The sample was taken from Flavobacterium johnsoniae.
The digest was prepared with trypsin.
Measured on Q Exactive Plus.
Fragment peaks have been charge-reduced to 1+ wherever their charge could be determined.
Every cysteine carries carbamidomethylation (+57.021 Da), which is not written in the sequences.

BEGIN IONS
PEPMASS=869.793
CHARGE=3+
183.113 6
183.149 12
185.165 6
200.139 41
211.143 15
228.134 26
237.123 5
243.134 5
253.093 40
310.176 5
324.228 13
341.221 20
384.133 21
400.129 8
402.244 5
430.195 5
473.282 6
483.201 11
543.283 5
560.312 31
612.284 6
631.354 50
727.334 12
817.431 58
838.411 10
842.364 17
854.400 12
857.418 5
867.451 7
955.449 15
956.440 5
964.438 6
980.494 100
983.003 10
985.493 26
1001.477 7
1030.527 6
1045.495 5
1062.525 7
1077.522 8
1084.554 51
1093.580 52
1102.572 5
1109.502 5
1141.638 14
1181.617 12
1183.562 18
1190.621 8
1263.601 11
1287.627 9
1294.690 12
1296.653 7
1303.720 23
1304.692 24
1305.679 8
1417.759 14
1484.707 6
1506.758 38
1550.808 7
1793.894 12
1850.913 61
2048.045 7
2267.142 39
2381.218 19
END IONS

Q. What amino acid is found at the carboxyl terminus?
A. Arginine (R)

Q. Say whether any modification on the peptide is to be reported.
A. No reportable modification.

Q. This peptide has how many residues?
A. The peptide has 23 residues.

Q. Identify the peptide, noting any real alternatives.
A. NLIGYSIGEDKNPLLYWASANLR
How sure: 99%

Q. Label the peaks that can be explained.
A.
| m/z | ion |
|---|---|
| 402.244 | y3 |
| 473.282 | y4 |
| 560.312 | y5 |
| 631.354 | y6 |
| 817.431 | y7 |
| 980.494 | y8 |
| 1093.580 | y9 |
| 1303.720 | y11 |
| 1417.759 | y12 |
| 2267.142 | y20 |
| 228.134 | b2 |
| 341.221 | b3 |
| 2048.045 | b18 |
| 1181.617 | y21-H2O^2 |
| 1045.495 | b10-NH3 |
| 1287.627 | b12-NH3 |
| 200.139 | a2 |
| 183.149 | internal PL-CO |
| 211.143 | internal PL |
| 324.228 | internal PLL |
| 430.195 | internal GEDK |

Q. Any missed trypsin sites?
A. Uncut after K11; total 1.

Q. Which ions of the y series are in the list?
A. y3, y4, y5, y6, y7, y8, y9, y11, y12 and y20.

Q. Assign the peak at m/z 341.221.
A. What appears at m/z 341.221 is b3, namely the first 3 residues (NLI), charge 1+.

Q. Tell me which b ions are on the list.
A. b2, b3 and b18.